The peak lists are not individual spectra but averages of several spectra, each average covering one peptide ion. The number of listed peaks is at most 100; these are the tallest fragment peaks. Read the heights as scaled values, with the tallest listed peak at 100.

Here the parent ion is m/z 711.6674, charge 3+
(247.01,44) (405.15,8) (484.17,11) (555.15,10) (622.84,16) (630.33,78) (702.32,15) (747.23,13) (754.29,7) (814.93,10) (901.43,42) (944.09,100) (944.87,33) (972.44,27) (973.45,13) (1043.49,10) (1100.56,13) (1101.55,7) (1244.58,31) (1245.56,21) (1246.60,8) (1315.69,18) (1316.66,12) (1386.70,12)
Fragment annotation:
247.01: b2
405.15: y3
622.84: y13++
630.33: y5
747.23: b10
814.93: y19++
901.43: y8
944.09: y23++
972.44: y9
973.45: y9 isotope
1043.49: y10
1100.56: y11
1101.55: y11 isotope
1244.58: y13
1245.56: y13 isotope
1315.69: y14
1316.66: y14 isotope
1386.70: y15
What it could be:
- M[Oxidation]VSGGGGGGAAASGGAAAEAPKEEK | 90%
Modified residues: oxidation on M1
Elemental formula: C85H141N27O35S
Matched intensity: 85%
Bond coverage: 11 of 24
From protein: Large ribosomal subunit protein P3 (RPP3A, O24413)

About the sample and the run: The sample under study is from Zea mays. MS2 fragmentation method: HCD. Fragments were measured at unit resolution, so match them within 0.5 m/z.